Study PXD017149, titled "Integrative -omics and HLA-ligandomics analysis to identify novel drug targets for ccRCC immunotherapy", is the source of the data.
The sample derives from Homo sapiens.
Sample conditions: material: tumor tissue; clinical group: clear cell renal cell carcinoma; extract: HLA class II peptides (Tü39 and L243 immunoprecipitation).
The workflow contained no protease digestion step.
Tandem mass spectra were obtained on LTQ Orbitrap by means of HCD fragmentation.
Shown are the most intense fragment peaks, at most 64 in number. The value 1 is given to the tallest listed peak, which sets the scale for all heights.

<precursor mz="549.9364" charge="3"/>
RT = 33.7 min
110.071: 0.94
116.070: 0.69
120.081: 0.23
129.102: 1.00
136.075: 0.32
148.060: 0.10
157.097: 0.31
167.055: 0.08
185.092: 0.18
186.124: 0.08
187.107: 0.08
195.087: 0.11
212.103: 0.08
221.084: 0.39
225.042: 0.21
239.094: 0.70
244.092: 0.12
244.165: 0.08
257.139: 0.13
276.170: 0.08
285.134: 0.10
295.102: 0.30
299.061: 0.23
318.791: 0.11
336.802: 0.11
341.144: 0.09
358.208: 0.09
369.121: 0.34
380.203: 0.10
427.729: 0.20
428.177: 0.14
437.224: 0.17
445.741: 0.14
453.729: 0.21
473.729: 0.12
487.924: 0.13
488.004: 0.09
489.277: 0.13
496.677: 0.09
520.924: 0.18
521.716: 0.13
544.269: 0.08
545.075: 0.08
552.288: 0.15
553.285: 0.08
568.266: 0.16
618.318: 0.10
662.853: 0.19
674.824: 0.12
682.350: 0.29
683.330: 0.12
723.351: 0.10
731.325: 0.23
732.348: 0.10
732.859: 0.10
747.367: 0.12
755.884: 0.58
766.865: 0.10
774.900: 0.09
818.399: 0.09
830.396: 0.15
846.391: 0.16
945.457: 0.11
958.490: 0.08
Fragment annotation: 110.071 imm(H), 116.070 y1, 136.075 imm(Y), 157.097 a2, 120.081 imm(F), 185.092 b2, 520.924 y14(3+), 846.391 y8, 568.266 b10-18(2+), 552.288 y6, 428.177 b4, 683.330 y7, 945.457 y9, 723.351 y13-18(2+), 380.203 internal-HGGK, 766.865 b14(2+), 341.144 internal-PNE, 358.208 y4, 244.165 y2
Assignment: SPNEFKVYMGHGGKP (99%)
Calculated monoisotopic mass: 1646.7875 Da
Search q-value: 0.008